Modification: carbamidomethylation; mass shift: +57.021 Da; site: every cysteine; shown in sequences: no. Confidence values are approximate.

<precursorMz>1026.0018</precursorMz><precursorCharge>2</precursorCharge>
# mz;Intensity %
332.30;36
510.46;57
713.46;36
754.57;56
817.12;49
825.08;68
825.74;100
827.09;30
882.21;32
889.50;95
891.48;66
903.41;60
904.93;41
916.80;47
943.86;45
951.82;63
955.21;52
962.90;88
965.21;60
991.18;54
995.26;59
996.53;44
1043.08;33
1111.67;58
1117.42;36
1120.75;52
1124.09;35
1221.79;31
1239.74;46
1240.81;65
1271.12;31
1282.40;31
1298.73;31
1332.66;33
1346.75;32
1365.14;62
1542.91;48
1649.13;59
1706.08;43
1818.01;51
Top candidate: [+27.9949]-VFGAPNVVEDEIDQYLSK (highly likely, 85%); alternatively another sequence or form (less likely, 15%)
Molecular formula: C92H139N21O32
Calculated mass: 2049.9895 Da
Explained intensity: 23%
Cleavages seen: 8 of 17
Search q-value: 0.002
Source protein: Nuclear protein localization protein 4 homolog (NPLOC4, Q8TAT6)
Residues: 99-116
Residues whose order the peaks leave open: F2-G3, P5-V7, E9-I12, D13-Q14, Y15-L16, S17-K18
Identified fragments: 332.30 = b3; 510.46 = y4; 713.46 = b7; 825.08 = y14^2; 962.90 = y17^2; 1239.74 = y10; 1298.73 = b12; 1649.13 = y14; 1818.01 = b16

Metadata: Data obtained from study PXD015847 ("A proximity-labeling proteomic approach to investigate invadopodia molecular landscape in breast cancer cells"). The specimen is from Homo sapiens. Conditions of this sample: strain: MDA-MB-231; material: cells; extract: avidin pulldown of biotinylated proteins. Proteolytic enzyme: trypsin. The mass spectrometer used for acquisition was LTQ Orbitrap Velos. Fragment m/z values are accurate only to about 0.5.